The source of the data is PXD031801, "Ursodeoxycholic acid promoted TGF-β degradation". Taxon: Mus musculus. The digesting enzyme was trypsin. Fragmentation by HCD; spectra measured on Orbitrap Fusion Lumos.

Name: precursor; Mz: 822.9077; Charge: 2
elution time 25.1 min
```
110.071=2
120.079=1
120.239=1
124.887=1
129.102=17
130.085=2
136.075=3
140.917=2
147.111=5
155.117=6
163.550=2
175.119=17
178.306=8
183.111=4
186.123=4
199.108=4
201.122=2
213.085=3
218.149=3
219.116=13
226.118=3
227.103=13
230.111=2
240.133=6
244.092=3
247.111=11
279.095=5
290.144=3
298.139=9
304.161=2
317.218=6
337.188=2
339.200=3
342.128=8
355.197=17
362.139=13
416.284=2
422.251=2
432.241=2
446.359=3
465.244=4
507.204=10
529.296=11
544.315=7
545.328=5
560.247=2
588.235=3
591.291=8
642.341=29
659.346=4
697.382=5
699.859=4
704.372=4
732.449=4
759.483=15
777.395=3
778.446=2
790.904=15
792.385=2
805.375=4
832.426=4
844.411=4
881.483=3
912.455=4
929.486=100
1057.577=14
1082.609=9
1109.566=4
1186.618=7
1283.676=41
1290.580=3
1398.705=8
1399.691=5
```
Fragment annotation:
mz,ion
175.119,y1
290.144,y2
591.291,y5
704.372,y6
832.426,y7
929.486,y8
465.244,y8++
1057.577,y9
529.296,y9++
1186.618,y10
1283.676,y11
642.341,y11++
1398.705,y12
699.859,y12++
247.111,b2
362.139,b3
588.235,b5
912.455,y8-NH3
183.111,b2-CH4SO
298.139,b3-CH4SO
219.116,a2
790.904,precursor-CH4SO++
199.108,int. PE-CO
213.085,int. DP
226.118,int. PQ
227.103,int. PE
337.188,int. PEK-H2O
339.200,int. PQL
342.128,int. DPE
355.197,int. PEK
ID: M[+15.9949]VDPEKPQLGMIDR (prob. 0.99)
Modifications: oxidation on M1; Precursor error: -0.2 ppm; Cleavages seen: 10 of 13; Protein: Poly [ADP-ribose] polymerase 1 (Parp1, P11103); Species: Mus musculus